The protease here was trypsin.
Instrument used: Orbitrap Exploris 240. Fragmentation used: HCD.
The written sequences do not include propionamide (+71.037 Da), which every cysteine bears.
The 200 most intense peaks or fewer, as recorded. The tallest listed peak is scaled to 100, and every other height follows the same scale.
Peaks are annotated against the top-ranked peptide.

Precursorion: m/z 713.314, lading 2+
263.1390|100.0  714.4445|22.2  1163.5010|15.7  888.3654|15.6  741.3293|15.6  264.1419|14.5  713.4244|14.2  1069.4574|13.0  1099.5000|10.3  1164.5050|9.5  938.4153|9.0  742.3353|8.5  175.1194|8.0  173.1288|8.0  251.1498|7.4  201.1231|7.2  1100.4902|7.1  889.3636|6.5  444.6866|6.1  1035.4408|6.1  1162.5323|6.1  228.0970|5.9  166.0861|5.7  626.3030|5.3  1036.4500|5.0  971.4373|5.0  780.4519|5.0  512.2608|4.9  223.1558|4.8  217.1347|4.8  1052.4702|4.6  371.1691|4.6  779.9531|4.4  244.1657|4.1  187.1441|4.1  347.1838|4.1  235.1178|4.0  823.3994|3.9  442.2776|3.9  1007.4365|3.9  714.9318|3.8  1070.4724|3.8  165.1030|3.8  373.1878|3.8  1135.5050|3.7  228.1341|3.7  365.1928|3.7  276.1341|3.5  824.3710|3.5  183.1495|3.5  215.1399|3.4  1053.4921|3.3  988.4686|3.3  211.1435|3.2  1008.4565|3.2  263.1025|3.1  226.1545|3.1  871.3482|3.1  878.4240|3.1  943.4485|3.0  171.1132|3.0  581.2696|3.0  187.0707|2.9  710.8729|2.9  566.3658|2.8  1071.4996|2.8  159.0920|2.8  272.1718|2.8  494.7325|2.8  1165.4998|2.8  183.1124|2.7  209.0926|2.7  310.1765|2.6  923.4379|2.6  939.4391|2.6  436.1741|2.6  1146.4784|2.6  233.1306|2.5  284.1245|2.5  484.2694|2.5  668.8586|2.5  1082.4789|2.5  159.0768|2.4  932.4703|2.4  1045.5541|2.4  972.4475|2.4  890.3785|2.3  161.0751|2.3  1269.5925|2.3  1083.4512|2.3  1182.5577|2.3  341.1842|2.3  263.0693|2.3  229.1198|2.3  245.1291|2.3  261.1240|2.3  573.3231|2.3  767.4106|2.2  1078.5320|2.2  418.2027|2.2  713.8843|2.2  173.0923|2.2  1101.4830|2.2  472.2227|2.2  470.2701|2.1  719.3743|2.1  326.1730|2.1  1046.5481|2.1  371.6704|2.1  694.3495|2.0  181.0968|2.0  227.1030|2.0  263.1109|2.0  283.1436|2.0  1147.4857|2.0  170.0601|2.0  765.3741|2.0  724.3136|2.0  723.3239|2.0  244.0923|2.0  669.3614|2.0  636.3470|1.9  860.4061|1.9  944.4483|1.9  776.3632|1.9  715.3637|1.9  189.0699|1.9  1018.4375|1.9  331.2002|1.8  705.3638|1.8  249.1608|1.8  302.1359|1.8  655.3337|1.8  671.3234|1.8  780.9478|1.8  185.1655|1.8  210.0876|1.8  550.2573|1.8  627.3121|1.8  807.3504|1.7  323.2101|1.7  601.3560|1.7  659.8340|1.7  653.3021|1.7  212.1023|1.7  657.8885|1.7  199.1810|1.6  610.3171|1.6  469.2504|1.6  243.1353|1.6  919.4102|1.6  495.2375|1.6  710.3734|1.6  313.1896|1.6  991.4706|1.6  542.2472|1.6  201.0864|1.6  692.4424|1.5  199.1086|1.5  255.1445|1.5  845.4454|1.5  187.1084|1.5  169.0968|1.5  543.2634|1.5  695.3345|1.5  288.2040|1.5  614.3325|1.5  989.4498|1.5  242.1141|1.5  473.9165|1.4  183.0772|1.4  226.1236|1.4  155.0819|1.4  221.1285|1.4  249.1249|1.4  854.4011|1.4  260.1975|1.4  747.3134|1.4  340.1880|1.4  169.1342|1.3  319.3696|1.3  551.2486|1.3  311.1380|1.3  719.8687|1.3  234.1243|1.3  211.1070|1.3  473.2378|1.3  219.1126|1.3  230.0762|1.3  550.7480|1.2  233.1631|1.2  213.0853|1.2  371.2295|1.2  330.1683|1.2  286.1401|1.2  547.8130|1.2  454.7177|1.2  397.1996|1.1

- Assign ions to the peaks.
  y1 (166.09) | y2 (263.14) | b2 (251.15) | b3 (365.19) | b4 (512.26) | b5 (626.30) | b6 (741.33) | b6 2+ (371.17) | b7 (888.37) | b7 2+ (444.69) | b8 (1035.44) | b9 (1163.50) | y2-H2O (245.13) | y3-H2O (373.19) | b3-H2O (347.18) | b6-H2O (723.32) | b7-CH4SO (824.37) | b7-NH3 2+ (436.17) | b8-CH4SO (971.44) | b9-CH4SO (1099.50) | a2 (223.16) | a4 (484.27) | a8 (1007.44) | a9 (1135.51) | internal LN (228.13) | internal ND (230.08) | internal DM[+15.9949] (263.07) | internal FQ (276.13) | y2 iso1 (264.14) | b6 2+ iso1 (371.67) | b5 iso1 (627.31) | b6 iso1 (742.34) | b7 iso1 (889.36) | b8-CH4SO iso1 (972.45) | b8 iso1 (1036.45) | b9 iso1 (1164.51) | b9 iso2 (1165.50)

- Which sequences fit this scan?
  {"HLNFNDM[+15.9949]FQPF": 0.99}